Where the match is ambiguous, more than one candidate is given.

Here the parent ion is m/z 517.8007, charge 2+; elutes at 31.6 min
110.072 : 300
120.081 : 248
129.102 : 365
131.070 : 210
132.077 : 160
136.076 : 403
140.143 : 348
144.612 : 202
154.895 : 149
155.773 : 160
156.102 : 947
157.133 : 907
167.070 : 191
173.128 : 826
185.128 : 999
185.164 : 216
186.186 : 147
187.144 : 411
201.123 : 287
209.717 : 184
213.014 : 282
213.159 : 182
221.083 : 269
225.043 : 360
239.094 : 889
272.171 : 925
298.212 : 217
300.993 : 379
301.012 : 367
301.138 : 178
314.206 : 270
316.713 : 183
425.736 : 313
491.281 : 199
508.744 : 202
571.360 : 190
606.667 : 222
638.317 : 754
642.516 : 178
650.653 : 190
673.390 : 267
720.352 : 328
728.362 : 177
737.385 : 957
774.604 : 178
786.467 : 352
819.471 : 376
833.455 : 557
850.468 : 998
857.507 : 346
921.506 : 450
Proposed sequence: LALVM[+15.9949]K[+72.0211]SGK, highly likely
Modified residues: oxidation on M5 and lactylation on K6
Formula: C45H83N11O14S
Calculated mass: 1033.5842 Da
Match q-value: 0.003
Order taken from the database: K6-K9
Peak identities:
m/z 129.102: y1-18
m/z 157.133: a2
m/z 185.128: b2
m/z 298.212: b3
m/z 425.736: y7^2+
m/z 491.281: y4
m/z 638.317: y5
m/z 673.390: y6-64
m/z 720.352: y6-17
m/z 737.385: y6
m/z 786.467: y7-64
m/z 850.468: y7
m/z 857.507: y8-64
m/z 921.506: y8

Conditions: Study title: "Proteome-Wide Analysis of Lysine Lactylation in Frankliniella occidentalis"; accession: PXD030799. Source species: Frankliniella sp. BIOUG14947-G11. Sample conditions: material: whole insect; extract: anti-lactyllysine immunoaffinity enrichment. Digestion: trypsin. Acquisition details: instrument Q Exactive HF, fragmentation HCD.